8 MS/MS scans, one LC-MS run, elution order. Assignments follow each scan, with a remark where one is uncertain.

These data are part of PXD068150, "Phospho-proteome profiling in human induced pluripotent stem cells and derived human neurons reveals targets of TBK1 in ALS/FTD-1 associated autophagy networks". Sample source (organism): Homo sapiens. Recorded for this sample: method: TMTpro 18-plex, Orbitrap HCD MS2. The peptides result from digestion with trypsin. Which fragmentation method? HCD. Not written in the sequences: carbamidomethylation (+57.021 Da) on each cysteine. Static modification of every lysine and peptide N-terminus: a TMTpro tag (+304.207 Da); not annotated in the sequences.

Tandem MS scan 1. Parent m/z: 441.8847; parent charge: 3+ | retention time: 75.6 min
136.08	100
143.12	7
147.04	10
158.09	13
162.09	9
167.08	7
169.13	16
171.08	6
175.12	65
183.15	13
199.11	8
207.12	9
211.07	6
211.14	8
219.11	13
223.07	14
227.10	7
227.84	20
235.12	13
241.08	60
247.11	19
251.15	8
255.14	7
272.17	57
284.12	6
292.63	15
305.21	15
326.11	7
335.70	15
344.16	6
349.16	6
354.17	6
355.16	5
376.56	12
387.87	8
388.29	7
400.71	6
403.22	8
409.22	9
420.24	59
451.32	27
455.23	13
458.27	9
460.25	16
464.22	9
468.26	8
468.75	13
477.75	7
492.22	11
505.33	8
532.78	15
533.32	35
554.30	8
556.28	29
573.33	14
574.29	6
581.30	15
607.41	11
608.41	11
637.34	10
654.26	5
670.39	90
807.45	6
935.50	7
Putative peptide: DLHTNS[+79.9663]PR
P(correct): 0.99
PTMs: phosphorylation on S6
Calculated mass: 1322.6305 Da
Mass error: +1.4 ppm
Order not fixed by the main ion series: T4-S6
Fragment ions:
ion	m/z
b3	670.39
y1	175.12
b1	420.24
y2	272.17
b2	533.32
y5-H3PO4	556.28
cleaved tag	305.21
b3++	335.70
y4-H3PO4	455.23
y1-NH3	158.09
a2	505.33
y2-NH3	255.14
b6-H3PO4++	477.75
y5	654.26

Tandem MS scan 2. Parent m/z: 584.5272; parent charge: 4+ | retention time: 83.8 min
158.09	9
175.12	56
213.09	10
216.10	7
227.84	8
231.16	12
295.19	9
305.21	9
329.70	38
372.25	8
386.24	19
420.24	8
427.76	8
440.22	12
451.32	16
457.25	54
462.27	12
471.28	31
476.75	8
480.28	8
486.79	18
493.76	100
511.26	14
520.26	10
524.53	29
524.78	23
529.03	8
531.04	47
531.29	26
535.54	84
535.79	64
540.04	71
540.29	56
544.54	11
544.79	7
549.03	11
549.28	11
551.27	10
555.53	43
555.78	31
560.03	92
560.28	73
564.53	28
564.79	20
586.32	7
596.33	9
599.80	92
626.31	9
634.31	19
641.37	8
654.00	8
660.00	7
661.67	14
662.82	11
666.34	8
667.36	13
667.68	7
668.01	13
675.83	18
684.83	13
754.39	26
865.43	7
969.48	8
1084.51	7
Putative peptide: RQS[+79.9663]LTS[+79.9663]PDSQSARPANR
P(correct): 0.90
Lower-ranked matches: RQS[+79.9663]LT[+79.9663]SPDSQSARPANR - 0.05
Localization is not certain.
PTMs: phosphorylation on S3 and phosphorylation on S6
Calculated mass: 2334.0803 Da
Mass error: -0.3 ppm
Order not fixed by the main ion series: S3-S6, S9-R13, P14-N16
Fragment ions under the best match:
ion	m/z
y9++	493.76
precursor-H3PO4++++	560.03
y11++	599.80
precursor-H3PO4++++ iso1	560.28
y1	175.12
y4	457.25
b3-H3PO4++	329.70
y7-NH3	754.39
b4-H3PO4++	386.24
y12-H3PO4++	634.31
y6-NH3	667.36
y13-H3PO4++	684.83
y4-NH3	440.22
b1++	231.16
y10++	551.27
b6-H3PO4++	520.26
internal PD	213.09
y5-NH3	596.33
y1-NH3	158.09
b8-H3PO4++	626.31
b2++	295.19
cleaved tag	305.21
y9-NH3	969.48
b5-H2O++	476.75
y10-NH3	1084.51
internal SQ	216.10

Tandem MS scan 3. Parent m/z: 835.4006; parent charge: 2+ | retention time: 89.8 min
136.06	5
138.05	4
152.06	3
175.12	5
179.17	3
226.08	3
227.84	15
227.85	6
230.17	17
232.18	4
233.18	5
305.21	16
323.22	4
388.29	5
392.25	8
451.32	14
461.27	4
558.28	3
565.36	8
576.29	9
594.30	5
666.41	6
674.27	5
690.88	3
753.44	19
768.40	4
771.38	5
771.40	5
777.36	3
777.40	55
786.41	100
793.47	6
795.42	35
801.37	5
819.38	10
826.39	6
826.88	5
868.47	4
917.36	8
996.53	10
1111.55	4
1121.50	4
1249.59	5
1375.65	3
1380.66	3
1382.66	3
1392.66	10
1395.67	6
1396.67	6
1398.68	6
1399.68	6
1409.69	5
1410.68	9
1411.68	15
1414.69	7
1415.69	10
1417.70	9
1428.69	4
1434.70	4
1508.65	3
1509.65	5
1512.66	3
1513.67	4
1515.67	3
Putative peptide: SS[+79.9663]DQDSTNK
P(correct): 0.95
PTMs: phosphorylation on S2
Calculated mass: 1668.7853 Da
Mass error: +0.8 ppm
Order not fixed by the main ion series: none
Fragment ions:
ion	m/z
precursor-H3PO4++	786.41
y4	753.44
cleaved tag	305.21
y1	451.32
y6	996.53
b5-H3PO4	819.38
b3-H3PO4	576.29
b5	917.36
b1	392.25
y2	565.36
precursor-H2O++	826.39
y3	666.41
precursor-NH3++	826.88
b3	674.27
b8-H3PO4	1121.50
b2-H3PO4	461.27
y7	1111.55
y5	868.47

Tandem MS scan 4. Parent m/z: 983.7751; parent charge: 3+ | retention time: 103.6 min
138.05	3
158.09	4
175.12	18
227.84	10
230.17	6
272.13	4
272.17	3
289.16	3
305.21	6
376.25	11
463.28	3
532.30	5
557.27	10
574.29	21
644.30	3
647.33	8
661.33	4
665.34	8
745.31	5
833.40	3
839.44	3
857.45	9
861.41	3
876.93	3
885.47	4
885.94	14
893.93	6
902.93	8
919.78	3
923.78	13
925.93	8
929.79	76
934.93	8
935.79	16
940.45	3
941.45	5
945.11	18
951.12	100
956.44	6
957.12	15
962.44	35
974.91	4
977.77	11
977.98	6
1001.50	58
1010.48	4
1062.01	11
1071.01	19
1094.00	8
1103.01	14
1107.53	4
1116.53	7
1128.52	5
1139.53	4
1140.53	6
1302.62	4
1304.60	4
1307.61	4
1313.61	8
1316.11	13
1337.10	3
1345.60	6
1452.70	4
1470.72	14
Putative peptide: ASS[+79.9663]DGEGTM[+15.9949]SRPASVDGSPVSPSTNR
P(correct): 0.90
PTMs: phosphorylation on S3 and oxidation on M9
Calculated mass: 2948.3144 Da
Mass error: -3.7 ppm
Order not fixed by the main ion series: S3-D4, G5-R11, P12-A13, S14-V15, G17-S18, P19-V20, P22-T24
Fragment ions:
ion	m/z
precursor-H3PO4+++	951.12
y10	1001.50
precursor-CH4SO+++	962.44
y5	574.29
y22-CH4SO++	1071.01
y1	175.12
y15	1470.72
y22++	1103.01
precursor-H2O+++	977.77
b1	376.25
y5-NH3	557.27
y8	857.45
b4-H3PO4	647.33
y22-H2O++	1094.00
b16-H3PO4++	925.93
y11	1116.53
cleaved tag	305.21
b3-H3PO4	532.30
b4	745.31
y2-NH3	272.13
y13	1302.62
b16++	974.91
b21-H3PO4++	1139.53
y6	661.33
y15-H2O	1452.70
y1-NH3	158.09
y8-H2O	839.44
y6-NH3	644.30
y2	289.16
b2	463.28
b6-H3PO4	833.40

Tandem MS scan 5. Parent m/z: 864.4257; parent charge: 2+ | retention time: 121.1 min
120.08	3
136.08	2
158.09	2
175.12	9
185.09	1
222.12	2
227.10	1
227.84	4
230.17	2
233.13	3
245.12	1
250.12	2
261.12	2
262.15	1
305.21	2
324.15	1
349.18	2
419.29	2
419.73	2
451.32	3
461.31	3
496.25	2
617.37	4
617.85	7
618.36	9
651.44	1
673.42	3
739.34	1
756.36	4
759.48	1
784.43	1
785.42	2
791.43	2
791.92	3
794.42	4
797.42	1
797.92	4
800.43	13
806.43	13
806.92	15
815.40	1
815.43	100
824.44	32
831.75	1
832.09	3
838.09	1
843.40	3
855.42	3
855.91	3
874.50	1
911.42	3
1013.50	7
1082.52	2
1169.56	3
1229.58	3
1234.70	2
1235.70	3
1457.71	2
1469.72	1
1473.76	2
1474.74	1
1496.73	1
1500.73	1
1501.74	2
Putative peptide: RSS[+79.9663]GISPYFSSR
P(correct): 0.85
Lower-ranked matches: RS[+79.9663]SGISPYFSSR - 0.10
Localization is not certain.
PTMs: phosphorylation on S3
Calculated mass: 1726.8364 Da
Mass error: +0.2 ppm
Order not fixed by the main ion series: S2-S3, G4-I5, P7-Y8
Fragment ions under the best match:
ion	m/z
precursor-H3PO4++	815.43
y1	175.12
y9	1013.50
b3-H3PO4	617.37
y6	756.36
y7	843.40
precursor-H2O++	855.42
internal PY-CO	233.13
precursor-NH3++	855.91
y11-H3PO4	1169.56
immonium F	120.08
b1	461.31
internal PY	261.12
y10-H3PO4	1082.52
y1-NH3	158.09
y3	349.18
immonium Y	136.08
y4	496.25
cleaved tag	305.21
internal SP	185.09
b6-H3PO4	874.50
y6-NH3	739.34
y2	262.15
y2-NH3	245.12

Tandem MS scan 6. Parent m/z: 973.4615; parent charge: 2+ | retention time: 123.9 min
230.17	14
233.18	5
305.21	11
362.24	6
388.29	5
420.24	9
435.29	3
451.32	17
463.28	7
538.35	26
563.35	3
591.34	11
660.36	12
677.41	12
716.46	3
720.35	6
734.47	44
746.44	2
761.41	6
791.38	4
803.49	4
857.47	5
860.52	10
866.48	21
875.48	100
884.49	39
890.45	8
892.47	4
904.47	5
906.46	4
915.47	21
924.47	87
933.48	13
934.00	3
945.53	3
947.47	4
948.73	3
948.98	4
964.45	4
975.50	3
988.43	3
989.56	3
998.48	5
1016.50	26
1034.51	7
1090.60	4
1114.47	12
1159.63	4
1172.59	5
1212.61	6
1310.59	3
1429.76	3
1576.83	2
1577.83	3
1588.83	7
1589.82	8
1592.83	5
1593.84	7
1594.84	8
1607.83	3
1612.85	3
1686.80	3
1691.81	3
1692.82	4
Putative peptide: GTQS[+79.9663]TEGS[+79.9663]PVSK
P(correct): 0.98
PTMs: phosphorylation on S4 and phosphorylation on S8
Calculated mass: 1944.9092 Da
Mass error: -0.4 ppm
Order not fixed by the main ion series: S4-E6, G7-S8, P9-V10
Fragment ions:
ion	m/z
precursor-H3PO4++	924.47
y4	734.47
y2	538.35
y1	451.32
b8-H3PO4	1114.47
b4-H3PO4	660.36
cleaved tag	305.21
b3	591.34
y6-H3PO4	860.52
b6-H3PO4	890.45
b2	463.28
b5-H3PO4	761.41
b1	362.24
y8-H3PO4	1090.60
b7-H3PO4	947.47
y5-H3PO4	803.49
precursor-H2O++	964.45
b10-H3PO4	1310.59
a3	563.35
y4-H2O	716.46
b6	988.43
y7-H3PO4	989.56
a2	435.29

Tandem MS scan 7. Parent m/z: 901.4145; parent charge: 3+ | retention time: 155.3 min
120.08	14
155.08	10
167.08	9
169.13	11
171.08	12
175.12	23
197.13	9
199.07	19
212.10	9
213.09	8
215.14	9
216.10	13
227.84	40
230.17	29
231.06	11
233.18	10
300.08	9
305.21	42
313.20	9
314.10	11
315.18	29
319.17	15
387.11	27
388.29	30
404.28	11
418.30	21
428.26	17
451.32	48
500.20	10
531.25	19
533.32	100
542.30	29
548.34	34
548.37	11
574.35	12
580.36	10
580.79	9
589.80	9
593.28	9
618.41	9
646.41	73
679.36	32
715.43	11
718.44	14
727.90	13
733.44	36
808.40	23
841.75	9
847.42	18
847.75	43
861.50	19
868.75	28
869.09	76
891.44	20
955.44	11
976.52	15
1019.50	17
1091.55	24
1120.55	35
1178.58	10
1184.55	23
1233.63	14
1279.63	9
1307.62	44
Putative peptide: LDISQDDSEITQM[+15.9949]EHNLAS[+79.9663]R
P(correct): 0.99
PTMs: oxidation on M13 and phosphorylation on S19
Calculated mass: 2701.2227 Da
Mass error: -0.4 ppm
Order not fixed by the main ion series: I10-S19
Fragment ions:
ion	m/z
b2	533.32
precursor-H3PO4+++ iso1	869.09
b3	646.41
b9	1307.62
cleaved tag	305.21
b4	733.44
y6-H3PO4	679.36
y5-H3PO4	542.30
y3-H3PO4	315.18
precursor-H3PO4+++	868.75
b7	1091.55
y7-H3PO4	808.40
y1	175.12
y10-H3PO4	1184.55
b1	418.30
b5	861.50
y4-H3PO4	428.26
b6	976.52
internal SQ	216.10
b4-H2O	715.43
internal DD	231.06
y8-H3PO4	955.44
b8	1178.58
a3	618.41
internal IT-H2O	197.13
a9	1279.63
internal IT	215.14

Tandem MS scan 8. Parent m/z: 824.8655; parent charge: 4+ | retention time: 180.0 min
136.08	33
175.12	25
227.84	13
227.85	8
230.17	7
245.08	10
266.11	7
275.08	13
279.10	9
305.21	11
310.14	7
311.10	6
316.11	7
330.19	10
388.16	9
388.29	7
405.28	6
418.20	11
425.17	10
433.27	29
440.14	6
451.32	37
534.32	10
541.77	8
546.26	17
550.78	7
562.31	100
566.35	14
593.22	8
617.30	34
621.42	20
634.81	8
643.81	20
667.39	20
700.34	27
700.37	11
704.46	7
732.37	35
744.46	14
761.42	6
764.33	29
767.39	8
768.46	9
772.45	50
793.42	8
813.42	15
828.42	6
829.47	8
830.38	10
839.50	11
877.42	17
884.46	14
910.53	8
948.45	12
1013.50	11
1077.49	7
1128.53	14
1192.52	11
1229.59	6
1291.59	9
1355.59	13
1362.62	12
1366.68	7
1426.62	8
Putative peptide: QEPLGS[+79.9663]DSEGVNCLAYDEAIM[+15.9949]AQQDR
P(correct): 0.75
Lower-ranked matches: QEPLGSDS[+79.9663]EGVNCLAYDEAIM[+15.9949]AQQDR - 0.25
Localization is not certain.
Fragment ions under the best match:
ion	m/z
b2	562.31
b4	772.45
y5	617.30
immonium Y	136.08
y6	764.33
b1	433.27
y6-CH4SO	700.34
y1	175.12
y7	877.42
y4	546.26
y7-CH4SO	813.42
a4	744.46
y10-CH4SO	1128.53
y8-CH4SO	884.46
internal NC	275.08
y11	1355.59
y8	948.45
y12-CH4SO	1362.62
y9-CH4SO	1013.50
y10	1192.52
cleaved tag	305.21
y3	418.20
a2	534.32
internal DE	245.08
y11-CH4SO	1291.59
internal YD	279.10
internal NCL	388.16
y12	1426.62
b5	829.47
internal DEA	316.11
y9	1077.49
b9-H3PO4	1229.59
a1	405.28